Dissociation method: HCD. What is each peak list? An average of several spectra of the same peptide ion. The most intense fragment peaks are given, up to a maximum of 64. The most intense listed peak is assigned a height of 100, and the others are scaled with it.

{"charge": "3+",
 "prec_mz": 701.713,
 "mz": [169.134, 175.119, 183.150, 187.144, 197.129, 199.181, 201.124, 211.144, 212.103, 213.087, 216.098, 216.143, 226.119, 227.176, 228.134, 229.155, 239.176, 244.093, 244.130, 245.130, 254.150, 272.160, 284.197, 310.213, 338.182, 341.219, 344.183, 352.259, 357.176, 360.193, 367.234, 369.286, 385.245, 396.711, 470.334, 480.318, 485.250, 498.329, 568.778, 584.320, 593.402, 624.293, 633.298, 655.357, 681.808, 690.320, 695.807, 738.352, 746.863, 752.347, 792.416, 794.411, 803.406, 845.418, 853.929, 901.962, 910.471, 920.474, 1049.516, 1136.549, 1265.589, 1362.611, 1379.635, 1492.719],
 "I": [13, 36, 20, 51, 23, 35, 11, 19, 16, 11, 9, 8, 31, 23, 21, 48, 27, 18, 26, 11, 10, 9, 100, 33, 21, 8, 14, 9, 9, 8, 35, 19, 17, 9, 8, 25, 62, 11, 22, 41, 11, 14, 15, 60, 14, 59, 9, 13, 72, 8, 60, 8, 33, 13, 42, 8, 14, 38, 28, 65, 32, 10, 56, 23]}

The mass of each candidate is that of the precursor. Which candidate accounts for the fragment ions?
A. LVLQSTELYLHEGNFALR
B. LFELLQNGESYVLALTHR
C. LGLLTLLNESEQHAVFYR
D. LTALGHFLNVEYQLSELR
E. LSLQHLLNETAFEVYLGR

C, LGLLTLLNESEQHAVFYR. Count of matched b and y ions: 1 for A, 1 for B, 22 for C, 1 for D and 2 for E.

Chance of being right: 99%
Explained peaks: y1 175.119; internal LL-CO 199.181; internal NE-CO 216.098; internal LL 227.176; internal LN 228.134; internal NE 244.093; b3 284.197; y2 338.182; internal LLN 341.219; internal LNE 357.176; internal GLLT 385.245; y6^2 396.711; a5 470.334; b5-H2O 480.318; y3 485.250; b5 498.329; y9^2 568.778; y4 584.320; b6-H2O 593.402; y10-H2O^2 624.293; y10^2 633.298; y5 655.357; y11-NH3^2 681.808; y11^2 690.320; y12-NH3^2 738.352; y12^2 746.863; y6 792.416; y13^2 803.406; y14-NH3^2 845.418; y14^2 853.929; y15-NH3^2 901.962; y15^2 910.471; y7 920.474; y8 1049.516; y9 1136.549; y10 1265.589; y11-NH3 1362.611; y11 1379.635; y12 1492.719